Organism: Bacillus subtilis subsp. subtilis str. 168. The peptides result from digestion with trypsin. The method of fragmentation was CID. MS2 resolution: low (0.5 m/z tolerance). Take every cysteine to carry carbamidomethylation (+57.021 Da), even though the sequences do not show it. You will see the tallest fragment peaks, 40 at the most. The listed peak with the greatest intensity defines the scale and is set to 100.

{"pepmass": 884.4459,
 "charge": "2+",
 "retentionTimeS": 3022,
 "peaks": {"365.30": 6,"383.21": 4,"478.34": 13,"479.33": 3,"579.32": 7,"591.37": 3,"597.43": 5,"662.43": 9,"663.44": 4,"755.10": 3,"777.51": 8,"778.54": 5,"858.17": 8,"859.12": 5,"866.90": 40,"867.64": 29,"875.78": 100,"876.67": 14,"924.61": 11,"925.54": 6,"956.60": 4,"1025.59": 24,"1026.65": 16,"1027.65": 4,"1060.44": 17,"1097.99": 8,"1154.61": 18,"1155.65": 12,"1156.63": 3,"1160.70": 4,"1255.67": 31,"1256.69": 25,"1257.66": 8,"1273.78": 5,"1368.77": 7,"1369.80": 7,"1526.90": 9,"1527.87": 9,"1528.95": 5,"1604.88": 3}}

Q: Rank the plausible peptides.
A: QIGTLTETFDAIEMAK
Confidence in the match: near certain
Other possibilities: none in contention

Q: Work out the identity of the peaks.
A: 383.21 b4-17; 478.34 y4; 479.33 y4 M+1; 591.37 y5; 597.43 b6-17; 662.43 y6; 663.44 y6 M+1; 755.10 y14-18^2+; 777.51 y7; 778.54 y7 M+1; 875.78 parent-18^2+; 924.61 y8; 925.54 y8 M+1; 1025.59 y9; 1026.65 y9 M+1; 1154.61 y10; 1155.65 y10 M+1; 1160.70 b11-17; 1255.67 y11; 1256.69 y11 M+1; 1273.78 b12-17; 1368.77 y12; 1369.80 y12 M+1; 1526.90 y14; 1527.87 y14 M+1; 1604.88 b15-17

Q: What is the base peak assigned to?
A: At m/z 875.78 the ion is parent-18^2+, which denotes the whole peptide after loss of water.

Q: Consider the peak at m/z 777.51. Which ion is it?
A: At m/z 777.51 the ion is y7, which denotes the last 7 residues (DAIEMAK), charge 1+.